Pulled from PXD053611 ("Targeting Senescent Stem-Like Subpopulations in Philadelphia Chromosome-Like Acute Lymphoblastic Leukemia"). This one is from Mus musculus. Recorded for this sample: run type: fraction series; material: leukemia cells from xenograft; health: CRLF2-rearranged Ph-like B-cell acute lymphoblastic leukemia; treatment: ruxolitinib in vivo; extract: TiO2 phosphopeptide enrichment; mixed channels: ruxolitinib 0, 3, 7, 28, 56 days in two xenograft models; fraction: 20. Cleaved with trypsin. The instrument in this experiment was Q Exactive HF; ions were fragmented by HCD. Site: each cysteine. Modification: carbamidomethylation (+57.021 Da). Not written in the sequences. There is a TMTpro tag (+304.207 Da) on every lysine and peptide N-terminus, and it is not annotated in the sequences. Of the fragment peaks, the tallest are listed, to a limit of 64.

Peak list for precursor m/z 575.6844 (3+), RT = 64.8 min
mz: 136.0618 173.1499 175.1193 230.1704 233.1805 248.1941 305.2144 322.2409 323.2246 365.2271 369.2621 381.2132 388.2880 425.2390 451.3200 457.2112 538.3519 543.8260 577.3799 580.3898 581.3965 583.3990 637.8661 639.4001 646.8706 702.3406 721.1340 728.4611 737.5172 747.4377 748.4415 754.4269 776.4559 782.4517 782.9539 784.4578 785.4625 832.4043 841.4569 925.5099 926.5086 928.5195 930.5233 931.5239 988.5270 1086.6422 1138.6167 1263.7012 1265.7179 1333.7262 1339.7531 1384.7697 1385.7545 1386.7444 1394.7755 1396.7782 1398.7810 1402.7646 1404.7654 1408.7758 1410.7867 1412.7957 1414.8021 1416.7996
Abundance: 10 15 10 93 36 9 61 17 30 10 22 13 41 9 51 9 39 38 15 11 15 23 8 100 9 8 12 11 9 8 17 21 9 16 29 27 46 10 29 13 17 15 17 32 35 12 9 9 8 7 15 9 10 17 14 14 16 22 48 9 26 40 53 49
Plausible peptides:
- KFSDTSK, probability 0.99
Error: +1.4 ppm | Explained intensity: 29% | Cleavages seen: 6 of 6 | Measured neutral mass: 1724.031 Da | Stretches of unproven order: none
Peak assignments: 451.32 (y1); 538.35 (y2); 639.40 (y3); 754.43 (y4); 841.46 (y5); 988.53 (y6); 737.52 (b1); 369.26 (b1++); 1086.64 (b4); 543.83 (b4++); 637.87 (b6++); 305.21 (cleaved tag)